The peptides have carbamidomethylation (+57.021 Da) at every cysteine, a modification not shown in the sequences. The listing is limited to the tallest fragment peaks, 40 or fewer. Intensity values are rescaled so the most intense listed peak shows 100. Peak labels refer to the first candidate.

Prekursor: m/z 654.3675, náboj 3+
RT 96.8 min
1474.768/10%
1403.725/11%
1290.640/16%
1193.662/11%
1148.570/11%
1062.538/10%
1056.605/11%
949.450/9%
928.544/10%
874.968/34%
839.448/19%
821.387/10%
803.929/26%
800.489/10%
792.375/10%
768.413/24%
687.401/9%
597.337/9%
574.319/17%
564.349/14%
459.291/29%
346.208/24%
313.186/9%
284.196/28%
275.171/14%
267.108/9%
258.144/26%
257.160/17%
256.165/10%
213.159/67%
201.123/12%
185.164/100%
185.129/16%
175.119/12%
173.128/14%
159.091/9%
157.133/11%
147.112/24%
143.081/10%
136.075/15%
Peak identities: 147.112 is y1 +K | 275.171 is y2 +Q | 346.208 is y3 +A | 459.291 is y4 +L | 574.319 is y5 +D | 687.401 is y6 +L | 800.489 is y7 +L | 928.544 is y8 +Q | 1056.605 is y9 +Q | 1193.662 is y10 +H | 597.337 is y10^2 | 803.929 is y15^2 | 839.448 is y16^2 +A | 874.968 is y17^2 +A | 213.159 is b2 +VL | 284.196 is b3 +A | 257.160 is y2-18 | 258.144 is y2-17 | 185.164 is a2 | 143.081 is internal AA | 157.133 is internal LA-28 | 185.129 is internal LA | 256.165 is internal LAA | 267.108 is internal EH | 313.186 is internal LAQ
Top candidate: VLAAAGGVEHQQLLDLAQK
Estimated confidence: near certain
Mods: none
Chemical formula: C86H145N25O27
Error: +3.3 ppm
Protein match: Cytochrome b-c1 complex subunit 1, mitochondrial (Uqcrc1, Q9CZ13)
Observed mass: 1960.081 Da
Cleavage: one end was not made by the enzyme
Residues whose order the peaks leave open: V1-L2, A5-E9

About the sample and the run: Sample source (organism): Mus musculus. Sample conditions: genotype: wild type. Peptides were generated by digestion with trypsin. Acquisition details: instrument Q Exactive Plus, fragmentation HCD.